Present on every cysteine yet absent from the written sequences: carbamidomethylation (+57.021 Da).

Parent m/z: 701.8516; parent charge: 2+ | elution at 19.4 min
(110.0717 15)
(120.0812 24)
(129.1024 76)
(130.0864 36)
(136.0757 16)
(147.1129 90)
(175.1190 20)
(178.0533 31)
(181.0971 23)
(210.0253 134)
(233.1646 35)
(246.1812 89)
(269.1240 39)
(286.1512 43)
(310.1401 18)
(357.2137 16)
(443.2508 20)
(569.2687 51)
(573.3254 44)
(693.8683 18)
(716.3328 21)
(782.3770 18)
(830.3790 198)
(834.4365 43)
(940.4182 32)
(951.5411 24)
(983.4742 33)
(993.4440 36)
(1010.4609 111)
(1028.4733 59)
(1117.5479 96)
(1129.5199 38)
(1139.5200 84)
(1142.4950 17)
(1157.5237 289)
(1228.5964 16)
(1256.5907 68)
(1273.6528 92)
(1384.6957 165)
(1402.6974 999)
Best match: ERPADFNPTEVK, very strong, 99%
Calculated monoisotopic mass: 1401.6888 Da
Precursor error: -0.1 ppm
Matched intensity: 80%
Bonds covered: 8 of 11
From protein: Coronin (ACA1_260020, L8GFZ9)
Measured neutral mass: 1401.689 Da
Interpreted peaks:
- y1, 147.11
- y2, 246.18
- y5, 573.33
- y7, 834.44
- y10, 1117.55
- y11, 1273.65
- b2, 286.15
- b5, 569.27
- b6, 716.33
- b7, 830.38
- b9, 1028.47
- b10, 1157.52
- b11, 1256.59
- y1-18, 129.10
- y1-17, 130.09
- y3-18, 357.21
- b2-17, 269.12
- b9-18, 1010.46
- b10-18, 1139.52
- a10, 1129.52
- a11, 1228.60
- precursor, 1402.70
- imm(F), 120.08

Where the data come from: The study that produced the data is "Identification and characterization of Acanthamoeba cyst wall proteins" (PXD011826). The analysed material came from Acanthamoeba castellanii str. Neff. Recorded for this sample: strain: Neff; material: purified mature cyst walls. The proteins were cleaved with trypsin.